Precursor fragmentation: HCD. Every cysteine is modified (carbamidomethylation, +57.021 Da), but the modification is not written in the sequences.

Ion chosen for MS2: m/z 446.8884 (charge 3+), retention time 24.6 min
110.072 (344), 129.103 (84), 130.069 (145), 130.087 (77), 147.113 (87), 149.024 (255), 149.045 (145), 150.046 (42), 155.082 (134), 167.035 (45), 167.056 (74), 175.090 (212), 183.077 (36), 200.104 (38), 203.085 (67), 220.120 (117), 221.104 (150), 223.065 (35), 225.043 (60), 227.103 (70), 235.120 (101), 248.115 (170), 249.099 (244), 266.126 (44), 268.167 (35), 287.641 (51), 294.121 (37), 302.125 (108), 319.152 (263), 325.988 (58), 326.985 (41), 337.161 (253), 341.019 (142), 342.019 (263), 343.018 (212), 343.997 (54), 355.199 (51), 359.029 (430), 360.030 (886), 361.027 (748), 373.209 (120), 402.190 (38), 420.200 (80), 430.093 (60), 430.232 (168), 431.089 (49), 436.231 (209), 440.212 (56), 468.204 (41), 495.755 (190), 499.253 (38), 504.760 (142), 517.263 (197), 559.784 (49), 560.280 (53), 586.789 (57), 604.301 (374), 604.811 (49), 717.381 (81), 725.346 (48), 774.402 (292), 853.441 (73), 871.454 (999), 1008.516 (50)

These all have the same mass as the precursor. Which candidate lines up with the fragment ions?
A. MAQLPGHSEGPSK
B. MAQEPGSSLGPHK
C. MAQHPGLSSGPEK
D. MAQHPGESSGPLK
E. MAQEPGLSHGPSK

MAQHPGLSSGPEK, labeled C.

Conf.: high, 99%
What each peak is:
- 110.072: imm. H
- 129.103: y1-H2O
- 130.069: y2-NH3^2+
- 130.087: y1-NH3
- 147.113: y1
- 155.082: int. PG
- 175.090: a2
- 200.104: int. AQ
- 203.085: b2
- 227.103: int. PE
- 235.120: int. HP
- 266.126: int. QH
- 268.167: int. PGL
- 337.161: int. AQH
- 355.199: y3-H2O
- 373.209: y3
- 420.200: int. QHPG
- 430.232: y4
- 436.231: y9^2+
- 440.212: a4
- 468.204: b4
- 495.755: y10-H2O^2+
- 499.253: y5-H2O
- 504.760: y10^2+
- 517.263: y5
- 559.784: y11-H2O^2+
- 560.280: y11-NH3^2+
- 604.301: y6
- 717.381: y7
- 774.402: y8
- 853.441: y9-H2O
- 871.454: y9
- 1008.516: y10